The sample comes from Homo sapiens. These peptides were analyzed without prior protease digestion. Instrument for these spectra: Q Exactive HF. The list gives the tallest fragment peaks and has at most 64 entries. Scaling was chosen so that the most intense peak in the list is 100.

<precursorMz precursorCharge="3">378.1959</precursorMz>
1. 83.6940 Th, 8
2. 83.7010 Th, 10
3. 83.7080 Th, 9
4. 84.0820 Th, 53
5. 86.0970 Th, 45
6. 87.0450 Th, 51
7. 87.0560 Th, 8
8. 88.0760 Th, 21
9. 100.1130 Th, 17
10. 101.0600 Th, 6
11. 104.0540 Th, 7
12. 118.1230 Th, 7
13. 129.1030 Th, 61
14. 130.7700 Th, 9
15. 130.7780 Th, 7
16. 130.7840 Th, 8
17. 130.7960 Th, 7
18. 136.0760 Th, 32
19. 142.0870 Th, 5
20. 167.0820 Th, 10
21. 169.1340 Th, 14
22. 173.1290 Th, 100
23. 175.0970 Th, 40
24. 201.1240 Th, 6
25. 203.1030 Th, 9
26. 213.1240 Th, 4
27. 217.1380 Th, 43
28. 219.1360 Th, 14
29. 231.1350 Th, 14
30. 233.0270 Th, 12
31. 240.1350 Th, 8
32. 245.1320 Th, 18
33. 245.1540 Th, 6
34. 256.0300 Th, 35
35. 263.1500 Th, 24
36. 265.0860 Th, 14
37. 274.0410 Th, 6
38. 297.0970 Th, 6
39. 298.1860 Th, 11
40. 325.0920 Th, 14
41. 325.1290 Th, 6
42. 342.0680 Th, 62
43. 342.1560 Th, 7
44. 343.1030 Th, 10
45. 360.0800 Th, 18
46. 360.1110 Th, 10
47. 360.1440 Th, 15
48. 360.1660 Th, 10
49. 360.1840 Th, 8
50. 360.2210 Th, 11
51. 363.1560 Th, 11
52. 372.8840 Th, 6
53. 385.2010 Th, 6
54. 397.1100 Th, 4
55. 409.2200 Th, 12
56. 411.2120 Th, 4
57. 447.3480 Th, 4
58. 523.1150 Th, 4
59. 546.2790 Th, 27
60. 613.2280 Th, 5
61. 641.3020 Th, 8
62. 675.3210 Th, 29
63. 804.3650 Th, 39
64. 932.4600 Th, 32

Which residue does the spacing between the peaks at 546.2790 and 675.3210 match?
Here the gap is 129.0420, a match for glutamate (E) with its residue mass of 129.0426.

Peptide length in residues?
Number of residues: 9.

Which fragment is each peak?
y3 +RAY = 409.2200, y4 +H = 546.2790, y5 +E = 675.3210, y6 +E = 804.3650, y7 +K = 932.4600, b2 +SL = 201.1240, a2 = 173.1290, immonium K-NH3 = 84.0820, immonium L/I = 86.0970, immonium Y = 136.0760

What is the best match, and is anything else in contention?
* SLKEEHRAY	99%

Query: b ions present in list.
b2.